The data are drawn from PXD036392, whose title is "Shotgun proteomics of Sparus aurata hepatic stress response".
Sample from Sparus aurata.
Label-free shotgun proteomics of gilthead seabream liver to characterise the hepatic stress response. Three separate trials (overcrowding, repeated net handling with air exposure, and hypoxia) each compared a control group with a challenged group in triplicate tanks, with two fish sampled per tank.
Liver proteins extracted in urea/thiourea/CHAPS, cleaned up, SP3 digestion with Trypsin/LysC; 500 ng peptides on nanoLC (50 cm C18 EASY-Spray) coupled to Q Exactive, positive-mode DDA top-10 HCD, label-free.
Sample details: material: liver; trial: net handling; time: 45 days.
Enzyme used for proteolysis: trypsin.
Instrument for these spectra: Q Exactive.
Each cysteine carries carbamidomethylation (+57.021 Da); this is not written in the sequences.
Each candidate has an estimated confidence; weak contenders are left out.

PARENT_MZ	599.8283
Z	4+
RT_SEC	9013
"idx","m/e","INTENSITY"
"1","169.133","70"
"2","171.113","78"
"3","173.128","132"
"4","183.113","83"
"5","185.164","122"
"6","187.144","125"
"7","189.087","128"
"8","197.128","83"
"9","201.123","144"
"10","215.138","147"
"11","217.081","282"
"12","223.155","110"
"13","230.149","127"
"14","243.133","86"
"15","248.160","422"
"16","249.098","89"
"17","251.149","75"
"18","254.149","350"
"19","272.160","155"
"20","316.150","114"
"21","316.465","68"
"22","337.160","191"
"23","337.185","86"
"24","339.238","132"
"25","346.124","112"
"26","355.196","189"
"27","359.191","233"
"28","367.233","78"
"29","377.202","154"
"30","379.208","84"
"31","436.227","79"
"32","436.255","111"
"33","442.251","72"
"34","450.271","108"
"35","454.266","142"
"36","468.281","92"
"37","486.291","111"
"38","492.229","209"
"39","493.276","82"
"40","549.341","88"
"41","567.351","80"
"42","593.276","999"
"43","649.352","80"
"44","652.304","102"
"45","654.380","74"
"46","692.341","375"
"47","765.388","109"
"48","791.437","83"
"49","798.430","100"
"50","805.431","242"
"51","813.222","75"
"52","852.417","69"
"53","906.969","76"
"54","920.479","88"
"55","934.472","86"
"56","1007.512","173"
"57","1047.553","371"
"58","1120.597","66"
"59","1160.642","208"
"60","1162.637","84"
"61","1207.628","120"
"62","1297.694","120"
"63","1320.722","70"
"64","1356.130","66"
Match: LGTITVSEVAQHILELVTDETK, very high, 99%
PTMs: none
Monoisotopic mass: 2395.2846 Da
Precursor error: -0.2 ppm
Matched intensity: 73%
Bonds covered: 14 of 21
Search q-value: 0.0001
From protein: 15-hydroxyprostaglandin dehydrogenase [NAD(+)] (zgc:56585, A0A671YDM0)
Location: 276-297
Taxon: Sparus aurata
Order not fixed by the main ion series: L1-G2, I4-T5, V6-E8, V9-Q11, T21-K22
Marked peaks: 171.113 is b2 | 173.128 is int(TV-CO) | 183.113 is int(TV-H2O) | 187.144 is int(TI-CO) | 189.087 is int(SE-CO) | 197.128 is int(TI-H2O) | 201.123 is int(TV) | 215.138 is int(TI) | 217.081 is int(SE) | 223.155 is int(HI-CO) | 230.149 is y2-H2O | 243.133 is int(LE) | 248.160 is y2 | 251.149 is int(HI) | 254.149 is b3-H2O | 272.160 is b3 | 316.150 is int(VSE) | 337.160 is int(AQH) | 346.124 is int(TDE) | 359.191 is y3-H2O | 367.233 is b4-H2O | 377.202 is y3 | 379.208 is int(QHI) | 436.227 is int(VAQH) | 468.281 is b5-H2O | 486.291 is b5 | 492.229 is y4 | 493.276 is int(HILE) | 567.351 is b6-H2O | 593.276 is y5 | 649.352 is y11++ | 654.380 is b7-H2O | 692.341 is y6 | 798.430 is y14++ | 805.431 is y7 | 934.472 is y8 | 1047.553 is y9 | 1160.642 is y10 | 1297.694 is y11